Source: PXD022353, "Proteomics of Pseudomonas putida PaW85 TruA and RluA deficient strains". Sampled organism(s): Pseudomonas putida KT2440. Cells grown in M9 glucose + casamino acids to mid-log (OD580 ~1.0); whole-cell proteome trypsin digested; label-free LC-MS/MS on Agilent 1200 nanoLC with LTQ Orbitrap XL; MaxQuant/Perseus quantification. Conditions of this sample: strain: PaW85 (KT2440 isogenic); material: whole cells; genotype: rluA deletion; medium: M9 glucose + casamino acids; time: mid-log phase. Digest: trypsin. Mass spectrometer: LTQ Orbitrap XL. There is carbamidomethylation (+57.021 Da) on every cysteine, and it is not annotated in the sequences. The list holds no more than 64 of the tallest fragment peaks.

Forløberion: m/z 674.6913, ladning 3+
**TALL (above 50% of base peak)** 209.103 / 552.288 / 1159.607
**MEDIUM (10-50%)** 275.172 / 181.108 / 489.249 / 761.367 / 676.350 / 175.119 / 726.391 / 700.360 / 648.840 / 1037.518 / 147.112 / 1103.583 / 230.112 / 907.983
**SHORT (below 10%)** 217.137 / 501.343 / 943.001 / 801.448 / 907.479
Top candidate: HAGLVTFHGGMLNADLLGAK, fairly confident, 90%
Modified residues: none
Molecular formula: C90H144N26O25S
Calculated mass: 2021.0517 Da
Mass error: +0.2 ppm
Explained intensity: 66%
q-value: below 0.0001
Protein match: Muramoyltetrapeptide carboxypeptidase (PP_4799, Q88DM6)
Neutral mass: 2021.052 Da
Fragment assignments:
ion	m/z
b2+	209.10
y12+	1159.61
y3+	275.17
a2+	181.11
b10++	489.25
b15++	761.37
b7+	726.39
y13++	648.84
y1+	147.11
y18++ isotope	907.98
y5+	501.34
y19++	943.00
y8+	801.45
y18++	907.48